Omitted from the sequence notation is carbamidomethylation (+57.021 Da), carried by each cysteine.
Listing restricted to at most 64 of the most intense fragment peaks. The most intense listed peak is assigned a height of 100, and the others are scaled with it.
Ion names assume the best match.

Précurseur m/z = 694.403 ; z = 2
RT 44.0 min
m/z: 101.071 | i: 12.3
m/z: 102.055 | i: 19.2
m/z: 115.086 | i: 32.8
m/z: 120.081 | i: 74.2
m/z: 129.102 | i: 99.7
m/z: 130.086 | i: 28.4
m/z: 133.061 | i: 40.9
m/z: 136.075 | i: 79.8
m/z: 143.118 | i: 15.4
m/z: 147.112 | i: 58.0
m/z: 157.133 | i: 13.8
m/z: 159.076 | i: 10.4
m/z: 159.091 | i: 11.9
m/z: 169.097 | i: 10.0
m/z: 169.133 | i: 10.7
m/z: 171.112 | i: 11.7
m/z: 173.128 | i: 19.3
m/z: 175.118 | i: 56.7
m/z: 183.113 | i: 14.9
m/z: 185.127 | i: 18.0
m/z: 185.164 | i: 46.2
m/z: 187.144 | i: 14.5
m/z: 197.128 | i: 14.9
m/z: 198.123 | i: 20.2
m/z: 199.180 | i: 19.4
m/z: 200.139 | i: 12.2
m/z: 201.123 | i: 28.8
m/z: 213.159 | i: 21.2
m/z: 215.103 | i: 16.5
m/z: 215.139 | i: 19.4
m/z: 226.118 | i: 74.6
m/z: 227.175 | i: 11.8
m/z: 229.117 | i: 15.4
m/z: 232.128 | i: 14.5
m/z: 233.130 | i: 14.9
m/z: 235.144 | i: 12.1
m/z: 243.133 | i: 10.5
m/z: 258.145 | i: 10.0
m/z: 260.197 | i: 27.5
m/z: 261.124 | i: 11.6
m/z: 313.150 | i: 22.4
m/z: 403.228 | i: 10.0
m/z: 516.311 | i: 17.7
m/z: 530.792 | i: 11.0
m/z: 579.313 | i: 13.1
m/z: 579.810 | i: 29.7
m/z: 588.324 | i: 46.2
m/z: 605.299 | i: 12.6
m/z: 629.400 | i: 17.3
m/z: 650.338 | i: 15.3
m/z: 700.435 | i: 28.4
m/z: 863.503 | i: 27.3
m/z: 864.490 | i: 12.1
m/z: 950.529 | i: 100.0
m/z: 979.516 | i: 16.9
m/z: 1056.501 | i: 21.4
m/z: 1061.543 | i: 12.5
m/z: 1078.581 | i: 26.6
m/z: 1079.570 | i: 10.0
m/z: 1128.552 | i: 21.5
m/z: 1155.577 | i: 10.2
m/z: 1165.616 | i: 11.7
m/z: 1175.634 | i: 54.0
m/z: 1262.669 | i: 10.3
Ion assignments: 101.071 -> imm(Q), 102.055 -> imm(E), 136.075 -> imm(Y), 175.118 -> y1, 185.164 -> a2, 213.159 -> b2, 313.150 -> int(PQS), 403.228 -> y3, 516.311 -> y4, 530.792 -> y9-18^2, 579.313 -> y10-18^2, 579.810 -> y10-17^2, 588.324 -> y10^2, 629.400 -> y5, 700.435 -> y6, 863.503 -> y7, 950.529 -> y8, 1061.543 -> y9-17, 1078.581 -> y9, 1175.634 -> y10
Match: IVPQSYAIIVER
ID confidence: 99%
Other candidates: n/a
Elemental formula: C64H106N16O18
Bond coverage: 9 of 11
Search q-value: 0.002
Measured neutral mass: 1386.791 Da

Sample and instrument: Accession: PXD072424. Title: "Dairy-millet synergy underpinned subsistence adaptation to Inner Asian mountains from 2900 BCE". Sample details: organism: Homo sapiens; material: dental calculus; extract: EDTA demineralization, FASP tryptic digest. Digestion of the proteins employed trypsin. MS/MS acquired on Q Exactive HF.